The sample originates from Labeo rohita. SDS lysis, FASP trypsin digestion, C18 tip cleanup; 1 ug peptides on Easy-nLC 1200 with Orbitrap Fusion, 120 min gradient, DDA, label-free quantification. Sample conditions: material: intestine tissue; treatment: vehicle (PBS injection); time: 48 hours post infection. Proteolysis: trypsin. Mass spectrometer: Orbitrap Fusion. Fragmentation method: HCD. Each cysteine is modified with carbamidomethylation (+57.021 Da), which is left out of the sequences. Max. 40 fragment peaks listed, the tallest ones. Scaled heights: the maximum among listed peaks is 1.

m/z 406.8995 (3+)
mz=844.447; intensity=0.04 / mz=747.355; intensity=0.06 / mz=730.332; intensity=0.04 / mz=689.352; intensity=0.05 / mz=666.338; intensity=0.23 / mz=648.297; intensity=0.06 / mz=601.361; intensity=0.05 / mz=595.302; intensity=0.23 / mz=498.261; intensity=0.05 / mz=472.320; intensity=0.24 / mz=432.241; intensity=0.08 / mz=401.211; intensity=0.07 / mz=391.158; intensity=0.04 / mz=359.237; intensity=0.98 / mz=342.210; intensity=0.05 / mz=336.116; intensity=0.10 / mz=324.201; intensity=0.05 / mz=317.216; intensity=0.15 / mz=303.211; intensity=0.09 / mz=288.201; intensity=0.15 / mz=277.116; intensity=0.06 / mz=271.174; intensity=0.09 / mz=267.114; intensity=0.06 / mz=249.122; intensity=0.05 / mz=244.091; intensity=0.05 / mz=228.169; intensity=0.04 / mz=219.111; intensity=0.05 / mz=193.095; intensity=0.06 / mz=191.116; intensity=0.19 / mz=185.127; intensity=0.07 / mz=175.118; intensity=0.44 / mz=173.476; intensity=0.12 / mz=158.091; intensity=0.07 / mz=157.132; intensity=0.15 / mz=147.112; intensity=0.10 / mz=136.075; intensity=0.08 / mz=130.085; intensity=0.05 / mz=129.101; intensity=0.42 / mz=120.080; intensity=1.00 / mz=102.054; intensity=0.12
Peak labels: imm(E) at 102.054, imm(F) at 120.080, int(IA-CO) at 157.132, y1-NH3 at 158.091, y1 at 175.118, int(IA) at 185.127, b2 at 228.169, int(EN) at 244.091, int(FE-CO) at 249.122, y2-NH3 at 271.174, int(FE) at 277.116, y2 at 288.201, y3-NH3 at 342.210, y3 at 359.237, int(FEN) at 391.158, y4 at 472.320, y5 at 601.361, b6-NH3 at 730.332, b6 at 747.355, y7 at 844.447
Best hit: VKFENEIAIR
Confidence: high, 98%
Modified residues: none
Calculated mass: 1217.6768 Da
Intensity explained: 62%
Bonds covered: 7 of 9
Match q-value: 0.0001